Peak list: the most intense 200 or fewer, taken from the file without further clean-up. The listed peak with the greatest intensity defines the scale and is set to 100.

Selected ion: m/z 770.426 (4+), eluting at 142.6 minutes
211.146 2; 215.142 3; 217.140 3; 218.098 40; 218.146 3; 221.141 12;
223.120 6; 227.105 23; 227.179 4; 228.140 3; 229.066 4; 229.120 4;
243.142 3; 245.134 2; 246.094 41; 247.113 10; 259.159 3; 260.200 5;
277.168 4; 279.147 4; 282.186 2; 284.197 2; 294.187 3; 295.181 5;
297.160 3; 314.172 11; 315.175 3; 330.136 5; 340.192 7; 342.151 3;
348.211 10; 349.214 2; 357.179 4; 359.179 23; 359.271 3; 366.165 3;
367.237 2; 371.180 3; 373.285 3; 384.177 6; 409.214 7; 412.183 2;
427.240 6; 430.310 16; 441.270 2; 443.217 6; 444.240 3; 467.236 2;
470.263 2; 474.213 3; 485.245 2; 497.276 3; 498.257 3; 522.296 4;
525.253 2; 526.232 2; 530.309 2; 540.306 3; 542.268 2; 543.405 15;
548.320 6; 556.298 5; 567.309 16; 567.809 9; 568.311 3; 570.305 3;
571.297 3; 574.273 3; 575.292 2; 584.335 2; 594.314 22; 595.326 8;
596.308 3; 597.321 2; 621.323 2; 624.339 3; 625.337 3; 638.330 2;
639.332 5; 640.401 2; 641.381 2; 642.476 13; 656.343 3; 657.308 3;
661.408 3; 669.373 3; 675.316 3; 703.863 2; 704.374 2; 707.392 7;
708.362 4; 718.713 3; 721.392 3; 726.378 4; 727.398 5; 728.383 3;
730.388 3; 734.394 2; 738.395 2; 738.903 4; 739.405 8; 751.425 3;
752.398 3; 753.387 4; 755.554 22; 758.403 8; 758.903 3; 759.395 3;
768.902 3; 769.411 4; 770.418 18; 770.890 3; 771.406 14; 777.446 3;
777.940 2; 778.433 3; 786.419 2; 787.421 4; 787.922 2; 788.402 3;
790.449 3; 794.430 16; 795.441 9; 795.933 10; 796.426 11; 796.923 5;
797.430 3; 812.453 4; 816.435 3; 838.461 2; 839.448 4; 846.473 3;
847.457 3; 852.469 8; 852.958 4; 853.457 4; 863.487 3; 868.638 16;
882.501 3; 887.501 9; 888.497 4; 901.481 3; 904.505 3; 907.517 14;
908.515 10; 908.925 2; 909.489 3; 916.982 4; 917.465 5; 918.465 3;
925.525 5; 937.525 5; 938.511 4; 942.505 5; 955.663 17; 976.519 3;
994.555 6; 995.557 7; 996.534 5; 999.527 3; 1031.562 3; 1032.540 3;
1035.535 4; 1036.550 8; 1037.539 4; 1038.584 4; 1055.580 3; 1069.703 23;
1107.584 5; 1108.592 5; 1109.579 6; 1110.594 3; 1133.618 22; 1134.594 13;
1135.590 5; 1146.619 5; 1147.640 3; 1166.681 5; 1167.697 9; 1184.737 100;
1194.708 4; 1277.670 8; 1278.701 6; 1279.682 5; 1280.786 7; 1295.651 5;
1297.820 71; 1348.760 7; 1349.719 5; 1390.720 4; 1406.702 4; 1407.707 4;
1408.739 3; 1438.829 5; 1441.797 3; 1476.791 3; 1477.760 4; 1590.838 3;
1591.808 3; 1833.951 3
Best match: IAELEMGLLHLQQNIEIPEISLPIHPM
Confidence: secure, 99%
Monoisotopic mass: 3077.6294 Da | Intensity explained: 20% | Bonds covered: 16 of 26 | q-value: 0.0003 | Neutral mass: 3077.675 Da | Specificity: one end was not made by the enzyme | Stretches of unproven order: I1-E3, L4-E5, M6-H10, L11-Q12, P23-I24, P26-M27
Assigned peaks: 247.113 y2 | 314.172 b3 | 315.175 b3 isotope | 366.165 y3-H2O | 384.177 y3 | 556.298 b5 | 567.309 y10^2 | 567.809 y10^2 isotope | 568.311 y10^2 2nd isotope | 594.314 y5 | 707.392 y6 | 730.388 b13-NH3^2 | 738.903 b13^2 | 770.418 p^4 | 787.421 b14-NH3^2 | 787.922 b14-NH3^2 isotope | 794.430 y7 | 795.933 b14^2 | 839.448 b8-H2O | 852.469 b15^2 | 907.517 y8 | 908.515 y8 isotope | 916.982 b16^2 | 1036.550 y9 | 1107.584 b10 | 1108.592 b10 isotope | 1133.618 y10 | 1134.594 b20-NH3^2 | 1348.760 b12 | 1476.791 b13 | 1590.838 b14

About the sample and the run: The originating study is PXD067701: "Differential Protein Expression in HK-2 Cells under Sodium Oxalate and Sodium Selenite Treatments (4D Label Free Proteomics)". Organism(s): Homo sapiens. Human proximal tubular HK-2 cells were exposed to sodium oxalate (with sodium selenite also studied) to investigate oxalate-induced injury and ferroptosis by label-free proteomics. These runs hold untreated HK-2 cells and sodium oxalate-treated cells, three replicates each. Proteolysis was carried out with trypsin. Note that the data were acquired on Q Exactive with HCD fragmentation.